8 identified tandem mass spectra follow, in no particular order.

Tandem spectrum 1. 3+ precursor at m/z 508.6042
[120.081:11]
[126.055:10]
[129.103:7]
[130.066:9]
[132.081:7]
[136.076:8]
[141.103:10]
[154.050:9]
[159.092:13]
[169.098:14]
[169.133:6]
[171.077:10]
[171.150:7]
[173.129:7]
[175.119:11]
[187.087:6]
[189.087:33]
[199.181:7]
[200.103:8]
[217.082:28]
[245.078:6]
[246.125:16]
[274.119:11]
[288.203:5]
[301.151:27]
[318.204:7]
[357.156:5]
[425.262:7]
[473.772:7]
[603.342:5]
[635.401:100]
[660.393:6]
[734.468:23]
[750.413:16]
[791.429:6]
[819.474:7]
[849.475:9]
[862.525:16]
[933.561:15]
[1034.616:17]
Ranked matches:
1. SESWTAQVPLHLR | very strong
Error: +1.0 ppm | Neutral mass: 1522.791 Da
Peak annotations:
- 159.092: imm W
- 175.119: y1
- 189.087: a2
- 200.103: int. AQ
- 217.082: b2
- 246.125: int. SW-CO
- 274.119: int. SW
- 288.203: y2
- 301.151: int. TAQ
- 318.204: y5++
- 425.262: y3
- 635.401: y5
- 734.468: y6
- 862.525: y7
- 933.561: y8
- 1034.616: y9

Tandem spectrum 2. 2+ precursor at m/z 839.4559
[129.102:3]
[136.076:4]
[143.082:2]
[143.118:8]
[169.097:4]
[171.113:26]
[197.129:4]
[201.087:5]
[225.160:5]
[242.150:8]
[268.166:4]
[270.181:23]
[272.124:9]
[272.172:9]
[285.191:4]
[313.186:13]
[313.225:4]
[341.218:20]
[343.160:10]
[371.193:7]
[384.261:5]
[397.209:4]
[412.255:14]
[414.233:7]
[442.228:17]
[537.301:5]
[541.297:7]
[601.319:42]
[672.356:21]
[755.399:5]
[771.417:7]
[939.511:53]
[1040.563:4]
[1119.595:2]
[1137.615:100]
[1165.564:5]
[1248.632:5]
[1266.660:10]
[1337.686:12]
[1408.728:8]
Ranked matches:
1. AVVAAEPTPAVAPVEEK | very strong
Error: -0.7 ppm | Neutral mass: 1676.897 Da
Peak annotations:
- 129.102: y1-H2O
- 143.082: int. AA
- 143.118: a2
- 169.097: int. PA
- 171.113: b2
- 197.129: int. PV
- 201.087: int. AE
- 242.150: int. VAA
- 268.166: int. PAV
- 270.181: b3
- 272.124: int. AAE
- 313.225: a4
- 341.218: b4
- 371.193: int. VAAE
- 384.261: a5
- 397.209: int. APVE
- 412.255: b5
- 537.301: int. PTPAVA
- 541.297: b6
- 601.319: y5
- 672.356: y6
- 771.417: y7
- 939.511: y9
- 1040.563: y10
- 1119.595: y11-H2O
- 1137.615: y11
- 1248.632: y12-H2O
- 1266.660: y12
- 1337.686: y13
- 1408.728: y14

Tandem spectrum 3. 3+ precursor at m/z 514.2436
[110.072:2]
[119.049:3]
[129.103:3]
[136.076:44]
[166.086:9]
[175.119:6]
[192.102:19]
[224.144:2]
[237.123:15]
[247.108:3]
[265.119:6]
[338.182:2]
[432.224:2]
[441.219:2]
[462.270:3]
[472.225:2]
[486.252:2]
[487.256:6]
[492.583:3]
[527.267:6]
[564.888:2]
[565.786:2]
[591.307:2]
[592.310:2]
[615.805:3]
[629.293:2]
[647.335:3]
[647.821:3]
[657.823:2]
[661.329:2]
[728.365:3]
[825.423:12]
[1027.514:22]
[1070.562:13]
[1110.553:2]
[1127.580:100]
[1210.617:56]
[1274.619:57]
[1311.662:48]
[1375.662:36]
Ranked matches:
1. VM(+15.99)AM(+15.99)GGHPNYLYR | strong
Error: +8.2 ppm | Neutral mass: 1539.709 Da
Peak annotations:
- 110.072: imm H
- 136.076: imm Y
- 175.119: y1
- 247.108: b2
- 338.182: y2
- 728.365: y5
- 825.423: y6

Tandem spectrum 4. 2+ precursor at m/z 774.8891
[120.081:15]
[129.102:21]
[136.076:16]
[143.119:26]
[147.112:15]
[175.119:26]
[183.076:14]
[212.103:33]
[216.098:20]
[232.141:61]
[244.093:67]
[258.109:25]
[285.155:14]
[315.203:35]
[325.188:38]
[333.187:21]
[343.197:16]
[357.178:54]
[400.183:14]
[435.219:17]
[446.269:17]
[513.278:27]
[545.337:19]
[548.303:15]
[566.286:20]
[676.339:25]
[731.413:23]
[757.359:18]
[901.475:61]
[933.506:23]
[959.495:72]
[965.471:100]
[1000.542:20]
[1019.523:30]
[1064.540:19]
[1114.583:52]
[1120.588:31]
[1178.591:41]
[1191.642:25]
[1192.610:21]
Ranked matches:
1. EAGINVSM(+15.99)ADVISAR | very strong
Error: +1.5 ppm | Neutral mass: 1547.764 Da
Peak annotations:
- 175.119: y1
- 183.076: b2-H2O
- 258.109: b3
- 285.155: int. GIN
- 333.187: y3
- 446.269: y4
- 545.337: y5
- 566.286: b6-H2O
- 731.413: y7
- 901.475: y9-CH4SO
- 965.471: y9
- 1000.542: y10-CH4SO
- 1064.540: y10
- 1114.583: y11-CH4SO
- 1178.591: y11

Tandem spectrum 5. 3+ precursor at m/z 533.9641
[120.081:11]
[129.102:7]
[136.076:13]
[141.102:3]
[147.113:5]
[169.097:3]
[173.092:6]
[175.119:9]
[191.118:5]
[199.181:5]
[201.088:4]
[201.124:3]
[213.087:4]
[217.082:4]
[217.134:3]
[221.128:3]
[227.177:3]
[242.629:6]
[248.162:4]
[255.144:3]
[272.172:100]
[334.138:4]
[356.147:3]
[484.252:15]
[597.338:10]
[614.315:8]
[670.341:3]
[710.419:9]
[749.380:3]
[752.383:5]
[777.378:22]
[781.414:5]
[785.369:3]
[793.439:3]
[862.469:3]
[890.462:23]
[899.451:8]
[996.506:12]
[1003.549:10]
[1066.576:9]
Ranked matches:
1. KEDAIGYLILPDPR | very strong
Error: +2.3 ppm | Neutral mass: 1598.870 Da
Peak annotations:
- 136.076: imm Y
- 175.119: y1
- 199.181: int. LI-CO
- 213.087: int. PD
- 227.177: int. LI
- 242.629: y4++
- 255.144: y2-NH3
- 272.172: y2
- 356.147: b3-NH3
- 484.252: y4
- 597.338: y5
- 614.315: b6
- 710.419: y6
- 749.380: a7
- 777.378: b7
- 862.469: a8
- 890.462: b8
- 1003.549: b9

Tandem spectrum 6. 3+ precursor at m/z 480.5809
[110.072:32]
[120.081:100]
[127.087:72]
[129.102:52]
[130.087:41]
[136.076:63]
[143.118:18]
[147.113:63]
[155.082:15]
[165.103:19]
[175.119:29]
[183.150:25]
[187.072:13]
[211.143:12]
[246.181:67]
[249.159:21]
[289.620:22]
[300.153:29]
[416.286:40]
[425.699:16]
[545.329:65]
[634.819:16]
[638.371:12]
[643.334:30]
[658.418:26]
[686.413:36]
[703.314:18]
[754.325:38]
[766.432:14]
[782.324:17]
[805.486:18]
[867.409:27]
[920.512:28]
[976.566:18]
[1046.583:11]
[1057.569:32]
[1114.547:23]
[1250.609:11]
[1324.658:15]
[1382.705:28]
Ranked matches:
1. GPNNHDFLEGIVK | very strong
Error: +0.3 ppm | Neutral mass: 1438.721 Da
Peak annotations:
- 110.072: imm H
- 120.081: imm F
- 127.087: a2
- 129.102: y1-H2O
- 130.087: y1-NH3
- 147.113: y1
- 155.082: b2
- 187.072: int. EG
- 246.181: y2
- 300.153: int. LEG
- 416.286: y4
- 545.329: y5
- 634.819: y11-NH3++
- 643.334: y11++
- 658.418: y6
- 754.325: a7
- 782.324: b7
- 805.486: y7
- 920.512: y8
- 1057.569: y9
- 1382.705: y12

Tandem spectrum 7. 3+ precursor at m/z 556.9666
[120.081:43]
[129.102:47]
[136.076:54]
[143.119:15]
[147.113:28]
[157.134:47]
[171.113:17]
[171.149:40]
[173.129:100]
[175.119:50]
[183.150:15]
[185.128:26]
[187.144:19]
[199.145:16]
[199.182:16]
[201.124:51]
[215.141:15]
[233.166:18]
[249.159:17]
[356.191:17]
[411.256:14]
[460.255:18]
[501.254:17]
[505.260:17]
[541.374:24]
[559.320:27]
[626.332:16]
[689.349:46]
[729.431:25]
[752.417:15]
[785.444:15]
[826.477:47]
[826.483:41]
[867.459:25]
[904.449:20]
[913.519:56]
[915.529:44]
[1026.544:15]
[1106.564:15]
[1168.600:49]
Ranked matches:
1. LGGKPVEDAINDELAK | strong
Error: +3.0 ppm | Neutral mass: 1667.878 Da
Peak annotations:
- 129.102: y1-H2O
- 143.119: a2
- 147.113: y1
- 171.113: b2
- 201.124: y2-NH3
- 689.349: y6
- 867.459: b9

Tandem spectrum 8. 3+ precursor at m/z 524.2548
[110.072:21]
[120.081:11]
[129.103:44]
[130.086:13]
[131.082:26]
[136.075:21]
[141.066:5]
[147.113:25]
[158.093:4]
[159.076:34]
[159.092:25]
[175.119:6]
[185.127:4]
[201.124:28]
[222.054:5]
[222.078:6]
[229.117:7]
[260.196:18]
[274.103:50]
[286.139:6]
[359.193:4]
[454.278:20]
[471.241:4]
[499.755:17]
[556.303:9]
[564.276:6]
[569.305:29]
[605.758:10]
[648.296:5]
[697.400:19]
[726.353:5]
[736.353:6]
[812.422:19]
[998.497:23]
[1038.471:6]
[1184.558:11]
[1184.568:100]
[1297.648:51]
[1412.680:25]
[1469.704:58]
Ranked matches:
1. ASDLGVNDNVYFTR | strong
Error: +0.1 ppm | Neutral mass: 1569.743 Da
Peak annotations:
- 120.081: imm F
- 131.082: a2
- 136.075: imm Y
- 141.066: b2-H2O
- 158.093: y1-NH3
- 159.076: b2
- 175.119: y1
- 201.124: int. DL-CO
- 229.117: int. DL
- 274.103: b3
- 286.139: int. DLG
- 564.276: y9++
- 1184.568: y10
- 1297.648: y11
- 1412.680: y12

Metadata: The sample was sourced from Sordaria macrospora. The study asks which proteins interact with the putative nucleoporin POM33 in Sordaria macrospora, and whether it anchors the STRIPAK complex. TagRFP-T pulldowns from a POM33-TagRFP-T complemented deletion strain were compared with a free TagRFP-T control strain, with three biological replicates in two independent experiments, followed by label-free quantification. Digest: trypsin. Spectra were acquired on Q Exactive HF. Where isotope peaks gave a fragment's charge, it was converted to its singly charged m/z.